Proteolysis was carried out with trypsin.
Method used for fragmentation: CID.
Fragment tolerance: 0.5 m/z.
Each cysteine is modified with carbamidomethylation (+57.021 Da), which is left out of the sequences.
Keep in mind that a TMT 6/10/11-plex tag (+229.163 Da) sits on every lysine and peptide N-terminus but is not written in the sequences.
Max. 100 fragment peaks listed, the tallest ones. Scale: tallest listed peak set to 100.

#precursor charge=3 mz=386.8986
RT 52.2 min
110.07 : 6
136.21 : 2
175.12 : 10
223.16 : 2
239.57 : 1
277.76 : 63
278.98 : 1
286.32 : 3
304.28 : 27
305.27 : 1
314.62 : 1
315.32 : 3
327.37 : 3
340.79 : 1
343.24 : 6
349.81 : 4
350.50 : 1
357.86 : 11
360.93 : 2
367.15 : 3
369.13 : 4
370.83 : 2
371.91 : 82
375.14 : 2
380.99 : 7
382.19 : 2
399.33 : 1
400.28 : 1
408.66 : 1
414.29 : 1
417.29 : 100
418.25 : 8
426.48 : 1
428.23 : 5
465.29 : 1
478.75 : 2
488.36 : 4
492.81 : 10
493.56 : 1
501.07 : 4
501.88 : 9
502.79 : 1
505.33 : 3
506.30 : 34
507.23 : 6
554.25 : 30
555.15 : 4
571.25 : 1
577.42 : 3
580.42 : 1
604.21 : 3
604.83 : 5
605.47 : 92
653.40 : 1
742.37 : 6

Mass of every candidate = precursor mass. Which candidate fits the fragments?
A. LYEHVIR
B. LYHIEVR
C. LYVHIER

Option C, LYVHIER.

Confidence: almost certain
Fragment matches: imm(H) = 110.07; imm(Y) = 136.21; y1 = 175.12; y4^2 = 277.76; y2 = 304.28; a1 = 315.32; y5^2 = 327.37; b1 = 343.24; b4^2 = 371.91; y3 = 417.29; y3 M+1 = 418.25; b5^2 = 428.23; b2-18 = 488.36; b6^2 = 492.81; b2 = 506.30; b2 M+1 = 507.23; y4 = 554.25; y4 M+1 = 555.15; a3 = 577.42; b3 = 605.47; b4 = 742.37